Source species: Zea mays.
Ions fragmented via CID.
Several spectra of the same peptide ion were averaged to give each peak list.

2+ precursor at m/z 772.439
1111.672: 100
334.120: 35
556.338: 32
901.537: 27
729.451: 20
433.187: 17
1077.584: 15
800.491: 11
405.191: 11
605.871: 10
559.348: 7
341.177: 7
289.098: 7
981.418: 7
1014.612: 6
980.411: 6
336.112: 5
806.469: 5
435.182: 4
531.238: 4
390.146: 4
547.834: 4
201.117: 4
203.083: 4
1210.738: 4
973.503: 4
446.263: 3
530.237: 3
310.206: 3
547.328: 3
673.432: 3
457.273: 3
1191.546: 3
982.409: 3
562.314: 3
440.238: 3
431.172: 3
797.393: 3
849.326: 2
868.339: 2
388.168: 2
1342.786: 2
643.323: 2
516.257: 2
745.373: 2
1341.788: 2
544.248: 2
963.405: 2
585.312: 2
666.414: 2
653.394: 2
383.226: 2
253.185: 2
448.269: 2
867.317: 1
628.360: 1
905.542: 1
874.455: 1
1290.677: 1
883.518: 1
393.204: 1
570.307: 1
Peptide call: AMMVPITAGILSALR (99%)
Matched intensity: 73%
Bond coverage: 9 of 14
Assignments: y11 = 1111.672, b3 = 334.120, y11++ = 556.338, y9 = 901.537, y7 = 729.451, b4 = 433.187, y8 = 800.491, a4 = 405.191, y12++ = 605.871, y5 = 559.348, y10 = 1014.612, y11-NH3++ = 547.834, int LS = 201.117, b2 = 203.083, y12 = 1210.738, y4 = 446.263, b5 = 530.237, int VPI = 310.206, y11-H2O++ = 547.328, int PITAG = 440.238, b8-H2O = 797.393, y13 13C = 1342.786, b6 = 643.323, y13 = 1341.788, int PITA = 383.226, y9-H2O = 883.518